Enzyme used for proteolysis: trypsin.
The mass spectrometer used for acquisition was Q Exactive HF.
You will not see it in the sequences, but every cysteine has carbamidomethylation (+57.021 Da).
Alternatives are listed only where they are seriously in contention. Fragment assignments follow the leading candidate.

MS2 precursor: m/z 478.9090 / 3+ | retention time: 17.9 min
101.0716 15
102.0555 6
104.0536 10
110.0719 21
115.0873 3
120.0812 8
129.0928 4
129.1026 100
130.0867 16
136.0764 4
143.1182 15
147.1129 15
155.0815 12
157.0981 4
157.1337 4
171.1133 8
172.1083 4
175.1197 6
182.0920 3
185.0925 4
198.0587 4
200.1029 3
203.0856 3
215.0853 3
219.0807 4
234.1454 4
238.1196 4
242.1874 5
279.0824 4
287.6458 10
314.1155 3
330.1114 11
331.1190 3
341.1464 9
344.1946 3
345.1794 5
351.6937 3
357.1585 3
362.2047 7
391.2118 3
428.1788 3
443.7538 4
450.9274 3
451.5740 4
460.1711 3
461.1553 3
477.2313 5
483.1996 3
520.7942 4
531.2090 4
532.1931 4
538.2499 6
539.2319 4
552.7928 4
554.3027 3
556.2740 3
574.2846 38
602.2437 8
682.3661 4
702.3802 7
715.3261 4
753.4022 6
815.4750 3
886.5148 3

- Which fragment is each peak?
  - 147.11: y1 +K
- 234.15: y2 +S
- 362.20: y3 +Q
- 477.23: y4 +D
- 574.28: y5 +P
- 287.65: y5++
- 702.38: y6 +K
- 351.69: y6++
- 443.75: y8++ +AL
- 552.79: y10++ +M(ox)A
- 200.10: b2 +QA
- 129.10: y1-H2O
- 130.09: y1-NH3
- 344.19: y3-H2O
- 345.18: y3-NH3
- 556.27: y5-H2O
- 520.79: y10-CH4SO++
- 182.09: b2-H2O
- 314.12: b3-NH3
- 460.17: b4-H2O
- 461.16: b4-NH3
- 531.21: b5-H2O
- 532.19: b5-NH3
- 602.24: b6-H2O
- 715.33: b7-H2O
- 101.07: a1
- 172.11: a2
- 341.15: PDQ internal
- 428.18: PDQS internal
- 104.05: imm(M)

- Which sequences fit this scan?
  QAMM(ox)AALKPDQSK 90%; else QAM(ox)MAALKPDQSK 10%
Positional isomers that this scan does not fully resolve.

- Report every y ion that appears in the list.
  y1, y2, y3, y4, y5, y6, y8 and y10.

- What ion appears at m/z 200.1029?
  At m/z 200.1029 the ion is b2, which denotes the first 2 residues (QA), charge 1+.